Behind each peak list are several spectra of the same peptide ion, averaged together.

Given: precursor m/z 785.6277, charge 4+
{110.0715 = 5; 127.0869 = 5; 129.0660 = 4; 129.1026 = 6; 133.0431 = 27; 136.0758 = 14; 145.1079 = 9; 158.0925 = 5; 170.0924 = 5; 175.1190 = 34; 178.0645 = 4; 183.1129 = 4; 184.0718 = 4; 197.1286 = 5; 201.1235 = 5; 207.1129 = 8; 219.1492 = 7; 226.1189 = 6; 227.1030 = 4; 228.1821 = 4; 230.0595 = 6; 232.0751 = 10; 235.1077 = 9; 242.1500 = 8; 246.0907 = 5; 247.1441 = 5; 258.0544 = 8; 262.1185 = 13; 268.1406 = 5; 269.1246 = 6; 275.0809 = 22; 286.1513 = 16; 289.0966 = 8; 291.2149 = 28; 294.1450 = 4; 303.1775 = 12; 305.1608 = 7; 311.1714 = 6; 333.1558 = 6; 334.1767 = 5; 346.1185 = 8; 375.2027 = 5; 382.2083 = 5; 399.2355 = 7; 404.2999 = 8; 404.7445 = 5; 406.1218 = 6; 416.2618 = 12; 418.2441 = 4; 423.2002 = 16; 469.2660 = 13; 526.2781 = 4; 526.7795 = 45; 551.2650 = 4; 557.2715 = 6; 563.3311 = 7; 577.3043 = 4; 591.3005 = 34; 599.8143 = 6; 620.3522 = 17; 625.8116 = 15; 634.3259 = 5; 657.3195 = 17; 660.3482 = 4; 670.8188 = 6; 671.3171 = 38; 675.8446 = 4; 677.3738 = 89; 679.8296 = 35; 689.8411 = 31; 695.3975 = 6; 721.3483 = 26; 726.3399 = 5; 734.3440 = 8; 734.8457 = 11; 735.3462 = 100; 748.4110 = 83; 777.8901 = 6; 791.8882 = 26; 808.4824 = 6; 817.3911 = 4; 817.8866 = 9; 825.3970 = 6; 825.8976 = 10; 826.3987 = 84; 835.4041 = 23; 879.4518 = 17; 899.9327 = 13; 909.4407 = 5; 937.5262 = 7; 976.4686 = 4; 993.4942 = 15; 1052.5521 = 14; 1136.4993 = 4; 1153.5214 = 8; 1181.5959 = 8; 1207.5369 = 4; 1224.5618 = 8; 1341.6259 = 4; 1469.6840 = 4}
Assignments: internal AG 129.07 | imm C(cam) 133.04 | imm Y 136.08 | tag ion 145.11 | y1-NH3 158.09 | y1 175.12 | internal IS-H2O 183.11 | internal IS 201.12 | internal SF-CO 207.11 | internal FV-CO 219.15 | internal AC(+57.02) 232.08 | internal SF 235.11 | internal QI 242.15 | internal NM 246.09 | internal FV 247.14 | internal GGF 262.12 | internal C(+57.02)N 275.08 | y2-NH3 286.15 | internal C(+57.02)Q 289.10 | y2 303.18 | internal AGGF 333.16 | internal SFV 334.18 | internal AC(+57.02)N 346.12 | internal GGFL 375.20 | y3-NH3 399.24 | b4++ 404.74 | internal C(+57.02)NM 406.12 | y3 416.26 | b2 423.20 | b5++ 469.27 | b6++ 526.78 | y4 563.33 | b7++ 591.30 | y5 620.35 | y6-NH3 660.35 | b8++ 671.32 | y6 677.37 | b3 695.40 | b9-H2O++ 726.34 | b9++ 735.35 | y7 748.41 | b10++ 791.89 | b4 808.48 | b11-H2O++ 826.40 | b11++ 835.40 | y8 879.45 | y16++ 899.93 | b5 937.53 | y9-NH3 976.47 | y9 993.49 | b6 1052.55 | y10-NH3 1136.50 | y10 1153.52 | b7 1181.60 | y11-NH3 1207.54 | y11 1224.56 | b8 1341.63 | b9 1469.68
Candidates, best first:
* (+144.10)-YDK(+144.10)LEDEC(+57.02)QISFVAC(+57.02)NMAGGFLQR 0.99
PTMs: an iTRAQ 4-plex tag on the N-terminus, an iTRAQ 4-plex tag on K3, carbamidomethylation on C8 and carbamidomethylation on C15
Monoisotopic mass: 3138.4816 Da
Share of listed intensity explained: 73%
Bond coverage: 21 of 23

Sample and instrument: Sample from Plasmodium falciparum. The data were collected using HCD fragmentation.